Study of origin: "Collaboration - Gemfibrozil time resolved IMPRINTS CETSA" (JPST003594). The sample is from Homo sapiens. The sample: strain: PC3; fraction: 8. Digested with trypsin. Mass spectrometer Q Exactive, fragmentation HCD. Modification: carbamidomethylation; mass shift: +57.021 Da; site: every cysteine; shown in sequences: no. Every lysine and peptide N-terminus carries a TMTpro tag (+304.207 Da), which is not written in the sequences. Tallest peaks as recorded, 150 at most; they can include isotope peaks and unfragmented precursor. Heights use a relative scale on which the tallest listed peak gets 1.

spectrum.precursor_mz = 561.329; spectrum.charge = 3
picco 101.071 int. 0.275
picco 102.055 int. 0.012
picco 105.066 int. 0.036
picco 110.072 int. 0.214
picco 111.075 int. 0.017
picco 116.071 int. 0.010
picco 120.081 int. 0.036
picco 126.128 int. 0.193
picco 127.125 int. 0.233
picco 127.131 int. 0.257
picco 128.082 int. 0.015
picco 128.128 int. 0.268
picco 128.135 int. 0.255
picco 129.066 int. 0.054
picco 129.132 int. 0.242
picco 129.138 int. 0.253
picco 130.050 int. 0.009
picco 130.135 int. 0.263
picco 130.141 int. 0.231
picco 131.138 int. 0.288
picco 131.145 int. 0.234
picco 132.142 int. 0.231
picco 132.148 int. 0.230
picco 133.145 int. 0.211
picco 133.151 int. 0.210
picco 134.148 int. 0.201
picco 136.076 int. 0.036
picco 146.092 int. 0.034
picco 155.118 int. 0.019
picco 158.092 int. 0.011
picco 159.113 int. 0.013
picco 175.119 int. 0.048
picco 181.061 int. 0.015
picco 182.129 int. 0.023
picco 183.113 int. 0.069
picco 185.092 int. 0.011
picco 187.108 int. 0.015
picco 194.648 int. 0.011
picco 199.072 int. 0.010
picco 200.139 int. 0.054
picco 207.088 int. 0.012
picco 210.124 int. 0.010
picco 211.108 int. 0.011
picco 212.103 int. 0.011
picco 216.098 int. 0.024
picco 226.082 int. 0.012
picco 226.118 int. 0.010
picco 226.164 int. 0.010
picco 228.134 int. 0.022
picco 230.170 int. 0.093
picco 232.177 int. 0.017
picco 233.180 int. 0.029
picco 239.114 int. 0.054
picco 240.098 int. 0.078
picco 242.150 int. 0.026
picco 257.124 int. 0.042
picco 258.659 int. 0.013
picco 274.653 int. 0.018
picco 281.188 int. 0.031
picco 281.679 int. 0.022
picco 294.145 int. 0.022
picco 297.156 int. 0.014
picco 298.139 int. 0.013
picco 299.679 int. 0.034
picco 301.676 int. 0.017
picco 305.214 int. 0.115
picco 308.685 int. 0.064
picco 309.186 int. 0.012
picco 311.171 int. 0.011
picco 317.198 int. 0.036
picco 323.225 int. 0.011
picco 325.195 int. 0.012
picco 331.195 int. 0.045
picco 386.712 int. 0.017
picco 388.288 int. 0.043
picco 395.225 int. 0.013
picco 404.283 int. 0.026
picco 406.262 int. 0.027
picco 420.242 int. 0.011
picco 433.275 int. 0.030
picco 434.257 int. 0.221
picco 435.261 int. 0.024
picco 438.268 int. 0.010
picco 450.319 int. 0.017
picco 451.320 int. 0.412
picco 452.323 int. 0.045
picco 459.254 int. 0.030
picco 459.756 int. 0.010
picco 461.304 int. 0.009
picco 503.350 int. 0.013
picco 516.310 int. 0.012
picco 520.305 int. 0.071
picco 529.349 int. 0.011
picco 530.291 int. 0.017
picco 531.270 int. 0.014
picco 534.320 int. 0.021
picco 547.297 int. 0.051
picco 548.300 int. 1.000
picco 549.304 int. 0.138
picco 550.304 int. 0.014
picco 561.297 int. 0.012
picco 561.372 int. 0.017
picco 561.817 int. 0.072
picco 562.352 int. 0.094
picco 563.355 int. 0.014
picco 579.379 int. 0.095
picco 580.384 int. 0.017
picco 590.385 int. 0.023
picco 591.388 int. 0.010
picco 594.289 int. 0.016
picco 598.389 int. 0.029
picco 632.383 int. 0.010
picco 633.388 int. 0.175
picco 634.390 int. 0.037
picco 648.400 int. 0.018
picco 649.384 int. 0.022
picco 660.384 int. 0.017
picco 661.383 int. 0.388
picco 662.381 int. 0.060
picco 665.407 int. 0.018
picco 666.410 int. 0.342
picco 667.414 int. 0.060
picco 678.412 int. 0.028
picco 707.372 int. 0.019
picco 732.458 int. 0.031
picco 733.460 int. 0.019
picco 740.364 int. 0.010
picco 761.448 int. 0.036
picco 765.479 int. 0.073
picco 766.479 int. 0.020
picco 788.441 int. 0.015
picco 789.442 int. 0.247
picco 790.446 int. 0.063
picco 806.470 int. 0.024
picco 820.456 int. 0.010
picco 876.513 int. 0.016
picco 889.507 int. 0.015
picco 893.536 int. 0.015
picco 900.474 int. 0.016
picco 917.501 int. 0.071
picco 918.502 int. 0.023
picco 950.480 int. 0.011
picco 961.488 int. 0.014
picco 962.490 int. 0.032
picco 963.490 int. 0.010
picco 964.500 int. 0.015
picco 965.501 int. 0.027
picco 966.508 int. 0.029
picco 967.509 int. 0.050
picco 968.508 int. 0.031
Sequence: ENIQQVSQK
Reliability: 99%
Calculated monoisotopic mass: 1680.9656 Da; Explained intensity: 78%; Backbone bonds with an ion: 8 of 8; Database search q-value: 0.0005; Protein: Oxidation resistance protein 1 (OXR1, Q8N573); Position in protein: 520-528; Order not shown by the fragments: none
Assignments:
101.071  immonium Q
102.055  immonium E
126.128  reporter ion
127.125  reporter ion
127.131  reporter ion
128.128  reporter ion
128.135  reporter ion
129.132  reporter ion
129.138  reporter ion
130.135  reporter ion
130.141  reporter ion
131.138  reporter ion
131.145  reporter ion
132.142  reporter ion
132.148  reporter ion
133.145  reporter ion
133.151  reporter ion
134.148  reporter ion
159.113  internal VS-CO
187.108  internal VS
200.139  internal NI-CO
216.098  internal SQ
226.164  y1++
228.134  internal NI
242.150  internal IQ
257.124  internal QQ
281.679  y2-NH3++
305.214  whole tag
325.195  y3-NH3++
406.262  a1+
434.257  b1+
435.261  b1+ iso1
438.268  y5-H2O++
451.320  y1+
452.323  y1+ iso1
520.305  a2+
530.291  b2-H2O+
531.270  b2-NH3+
548.300  b2+
549.304  b2+ iso1
550.304  b2+ iso2
561.372  y2-H2O+
579.379  y2+
580.384  y2+ iso1
633.388  a3+
634.390  a3+ iso1
648.400  y3-H2O+
649.384  y3-NH3+
661.383  b3+
662.381  b3+ iso1
666.410  y3+
667.414  y3+ iso1
761.448  a4+
765.479  y4+
766.479  y4+ iso1
789.442  b4+
790.446  b4+ iso1
876.513  y5-NH3+
889.507  a5+
893.536  y5+
900.474  b5-NH3+
917.501  b5+
918.502  b5+ iso1